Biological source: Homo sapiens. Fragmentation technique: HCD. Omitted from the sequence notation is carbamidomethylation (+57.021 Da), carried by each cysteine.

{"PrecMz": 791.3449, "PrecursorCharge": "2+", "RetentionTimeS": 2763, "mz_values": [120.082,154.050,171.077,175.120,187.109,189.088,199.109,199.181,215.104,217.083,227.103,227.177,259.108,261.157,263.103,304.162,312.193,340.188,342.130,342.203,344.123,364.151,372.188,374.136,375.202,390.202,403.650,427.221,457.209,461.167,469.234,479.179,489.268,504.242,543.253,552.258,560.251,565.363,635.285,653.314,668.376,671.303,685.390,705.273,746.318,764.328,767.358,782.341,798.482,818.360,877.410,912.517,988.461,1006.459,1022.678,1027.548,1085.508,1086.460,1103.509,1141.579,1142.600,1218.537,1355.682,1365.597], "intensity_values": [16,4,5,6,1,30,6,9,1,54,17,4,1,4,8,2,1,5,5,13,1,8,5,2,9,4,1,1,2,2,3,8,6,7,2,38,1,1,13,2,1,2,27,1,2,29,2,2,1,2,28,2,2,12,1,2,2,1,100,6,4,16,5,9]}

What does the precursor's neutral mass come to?
In daltons, 1580.675, from (m/z − 1.00728) × 2.

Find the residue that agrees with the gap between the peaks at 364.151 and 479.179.
Taking the difference yields 115.028, in agreement with aspartate (D), residue mass 115.027.

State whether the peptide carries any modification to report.
The answer is no.

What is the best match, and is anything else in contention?
#1 SEFDPEIEMEAER (confidence 99%)

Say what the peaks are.
Imm-F at 120.082; y1 at 175.120; a2 at 189.088; internal-PE-CO at 199.109; b2 at 217.083; internal-PE at 227.103; internal-FD at 263.103; y2 at 304.162; internal-PEI at 340.188; internal-DPE at 342.130; b3 at 364.151; y3 at 375.202; b4-H2O at 461.167; internal-PEIE at 469.234; b4 at 479.179; y4 at 504.242; y9-H2O++ at 543.253; y9++ at 552.258; y5 at 635.285; b6 at 705.273; y6-H2O at 746.318; y6 at 764.328; parent-H2O++ at 782.341; b7 at 818.360; y7 at 877.410; y8 at 1006.459; y9-H2O at 1085.508; y9 at 1103.509; y10 at 1218.537; y11 at 1365.597

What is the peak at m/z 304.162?
m/z 304.162 is identified as y2, representing the last 2 residues (ER), charge 1+.

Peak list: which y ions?
y1, y2, y3, y4, y5, y6, y7, y8, y9, y10 and y11.

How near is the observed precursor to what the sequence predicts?
By calculation the m/z is 791.3405, which means an error of +5.6 ppm.